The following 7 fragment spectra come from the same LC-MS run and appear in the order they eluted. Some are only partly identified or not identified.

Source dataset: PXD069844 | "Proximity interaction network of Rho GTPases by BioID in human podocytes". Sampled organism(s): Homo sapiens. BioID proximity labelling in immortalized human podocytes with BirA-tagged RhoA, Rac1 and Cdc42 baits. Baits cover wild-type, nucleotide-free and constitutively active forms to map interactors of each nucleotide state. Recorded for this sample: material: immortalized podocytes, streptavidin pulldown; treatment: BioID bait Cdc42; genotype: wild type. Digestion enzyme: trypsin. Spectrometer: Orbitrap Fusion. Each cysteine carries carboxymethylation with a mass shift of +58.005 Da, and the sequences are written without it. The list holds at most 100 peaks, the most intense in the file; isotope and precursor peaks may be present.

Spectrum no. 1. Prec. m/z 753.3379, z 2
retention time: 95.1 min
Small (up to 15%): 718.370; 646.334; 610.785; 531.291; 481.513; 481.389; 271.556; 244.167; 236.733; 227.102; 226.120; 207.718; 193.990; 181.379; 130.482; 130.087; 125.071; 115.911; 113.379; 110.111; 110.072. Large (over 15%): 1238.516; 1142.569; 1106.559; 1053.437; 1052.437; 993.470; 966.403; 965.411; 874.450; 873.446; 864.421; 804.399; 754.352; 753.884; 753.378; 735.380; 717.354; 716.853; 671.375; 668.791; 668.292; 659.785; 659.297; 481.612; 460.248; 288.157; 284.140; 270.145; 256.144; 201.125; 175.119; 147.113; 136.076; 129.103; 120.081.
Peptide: GLPWSCSADEVQR (0.99)
Taxon: Homo sapiens
Residues the ladder does not order: G1-L2, A8-D9, E10-Q12
Explained peaks:
ion	m/z
y1	175.119
y4	531.291
y6	717.354
y7	804.399
y8	965.411
y9	1052.437
y10	1238.516
y11(2+)	668.292
y11-H2O(2+)	659.297
y11-NH3(2+)	659.785
y11(2+) isotope	668.791
y9 isotope	1053.437
Probably co-isolated: ISSLLEEQFQQGK, 2+, precursor 753.89. Ions: y1 147.113, b2 201.125, b3 288.157, y6 735.380, y7 864.421, y8 993.470, y9 1106.559

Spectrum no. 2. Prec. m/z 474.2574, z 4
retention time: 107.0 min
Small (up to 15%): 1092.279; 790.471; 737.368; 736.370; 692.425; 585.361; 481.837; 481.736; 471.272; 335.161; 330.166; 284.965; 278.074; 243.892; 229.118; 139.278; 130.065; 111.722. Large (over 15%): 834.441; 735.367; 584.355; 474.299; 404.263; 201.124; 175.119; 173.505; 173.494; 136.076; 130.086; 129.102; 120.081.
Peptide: KVGWIFTDLVSEDTRK (0.90)
Taxon: Homo sapiens
Residues the ladder does not order: K1-W4, F6-L9, S11-D13, T14-K16
Explained peaks:
ion	m/z
y3	404.263
y6	735.367
y7	834.441
b4	471.272
b5	584.355
y1-H2O	129.102
y1-NH3	130.086
TDL internal	330.166
Imm-F	120.081
b5 isotope	585.361
y6 isotope	736.370

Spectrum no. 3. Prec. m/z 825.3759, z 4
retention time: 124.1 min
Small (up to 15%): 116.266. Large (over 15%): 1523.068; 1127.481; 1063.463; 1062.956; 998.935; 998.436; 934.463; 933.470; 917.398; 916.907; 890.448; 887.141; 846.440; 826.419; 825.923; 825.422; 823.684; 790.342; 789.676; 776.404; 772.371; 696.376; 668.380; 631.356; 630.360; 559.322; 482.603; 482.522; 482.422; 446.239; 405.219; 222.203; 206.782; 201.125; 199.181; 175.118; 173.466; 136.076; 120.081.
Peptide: AKVDEFPLCGHM[Oxidation]VSDEYEQLSSEALEAAR (0.90)
Taxon: Homo sapiens
Residues the ladder does not order: A1-E16, Q19-L20, S22-E23, E26-A28
Explained peaks:
ion	m/z
y1	175.118
y4	446.239
y5	559.322
y6	630.360
y8	846.440
y9	933.470
b16(2+)	916.907
b17(2+)	998.436
b18(2+)	1062.956
LS internal	201.125
Imm-F	120.081
Imm-Y	136.076
b17(2+) isotope	998.935
b18(2+) isotope	1063.463

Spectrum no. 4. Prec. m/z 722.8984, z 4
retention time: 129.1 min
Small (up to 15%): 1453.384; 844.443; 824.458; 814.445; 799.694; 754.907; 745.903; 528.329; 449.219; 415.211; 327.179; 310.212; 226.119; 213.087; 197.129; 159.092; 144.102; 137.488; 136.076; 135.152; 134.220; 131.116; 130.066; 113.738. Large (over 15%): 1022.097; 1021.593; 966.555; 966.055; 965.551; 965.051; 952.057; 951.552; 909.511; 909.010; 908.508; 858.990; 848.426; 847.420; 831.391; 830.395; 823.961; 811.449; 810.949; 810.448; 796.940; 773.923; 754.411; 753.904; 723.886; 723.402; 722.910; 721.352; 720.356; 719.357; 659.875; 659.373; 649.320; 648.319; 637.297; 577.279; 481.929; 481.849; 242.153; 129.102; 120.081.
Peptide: KISASLQSQSPEHLLPVLIQAAQLCR (0.90)
Taxon: Homo sapiens
Residues the ladder does not order: K1-L14, P16-V17, L24-R26
Explained peaks:
ion	m/z
y3	449.219
y4	577.279
y5	648.319
y6	719.357
y7	847.420
b14(2+)	753.904
b15(2+)	810.448
b17(2+)	908.508
b18(2+)	965.051
b19(2+)	1021.593
y7-NH3	830.395
PV internal	197.129
LQ internal	242.153
y5 isotope	649.320
y6 isotope	720.356
b14(2+) isotope	754.411
b14(2+) 2nd isotope	754.907
b15(2+) isotope	810.949
b15(2+) 2nd isotope	811.449
y7-NH3 isotope	831.391
y7 isotope	848.426
b17(2+) isotope	909.010
b17(2+) 2nd isotope	909.511
b18(2+) isotope	965.551
b18(2+) 2nd isotope	966.055
b18(2+) 3rd isotope	966.555
b19(2+) isotope	1022.097

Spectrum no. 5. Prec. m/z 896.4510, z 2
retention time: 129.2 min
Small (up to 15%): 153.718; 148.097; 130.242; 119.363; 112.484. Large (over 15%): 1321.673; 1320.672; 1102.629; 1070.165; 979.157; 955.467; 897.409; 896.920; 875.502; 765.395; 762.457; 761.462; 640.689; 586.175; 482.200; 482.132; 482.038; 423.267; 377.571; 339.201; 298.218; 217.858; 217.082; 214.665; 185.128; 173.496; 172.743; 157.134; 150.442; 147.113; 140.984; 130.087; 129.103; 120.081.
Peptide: ALTDAGCNLNPLQYIK (0.90)
Taxon: Homo sapiens
Residues the ladder does not order: A1-L2, T3-A5, G6-C7, N8-L9, P11-Q13, Y14-I15
Explained peaks:
ion	m/z
y1	147.113
y3	423.267
y6	761.462
y7	875.502
y9	1102.629
y11	1320.672
b2	185.128
y1-H2O	129.103
y1-NH3	130.087
a2	157.134
TD internal	217.082
PLQ internal	339.201
y11 isotope	1321.673

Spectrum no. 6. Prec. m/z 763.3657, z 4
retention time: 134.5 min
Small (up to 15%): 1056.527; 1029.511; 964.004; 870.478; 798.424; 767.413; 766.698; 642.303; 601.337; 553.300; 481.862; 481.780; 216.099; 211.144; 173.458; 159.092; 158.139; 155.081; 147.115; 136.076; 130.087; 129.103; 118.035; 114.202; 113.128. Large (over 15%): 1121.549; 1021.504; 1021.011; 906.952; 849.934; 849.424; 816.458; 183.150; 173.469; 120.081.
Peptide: CAPGVVGPAEADIDFDIIRNDNDTFTVK (0.60); or something else (0.40)
Explained peaks:
ion	m/z
y1	147.115
y14(2+)	849.424
y15(2+)	906.952
y17(2+)	1021.011
b7	642.303
b20(2+)	1056.527
y1-H2O	129.103
y1-NH3	130.087
Imm-F	120.081
y14(2+) isotope	849.934
y17(2+) isotope	1021.504

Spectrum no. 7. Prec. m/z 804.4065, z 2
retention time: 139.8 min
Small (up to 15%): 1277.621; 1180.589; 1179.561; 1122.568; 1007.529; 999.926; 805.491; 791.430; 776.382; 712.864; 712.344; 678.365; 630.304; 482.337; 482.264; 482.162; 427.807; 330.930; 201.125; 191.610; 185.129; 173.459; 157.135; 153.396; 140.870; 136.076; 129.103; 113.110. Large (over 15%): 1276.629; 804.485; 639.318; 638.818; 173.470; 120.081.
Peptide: ALFPGDSEIDQLFR (0.90)
Residues the ladder does not order: A1-L2, S7-E8, D10-R14
Explained peaks:
ion	m/z
y5	678.365
y6	791.430
y8	1007.529
y9	1122.568
y10	1179.561
y11	1276.629
y11(2+)	638.818
y12(2+)	712.344
b2	185.129
y11-NH3(2+)	630.304
a2	157.135
Imm-F	120.081
y11(2+) isotope	639.318
y11 isotope	1277.621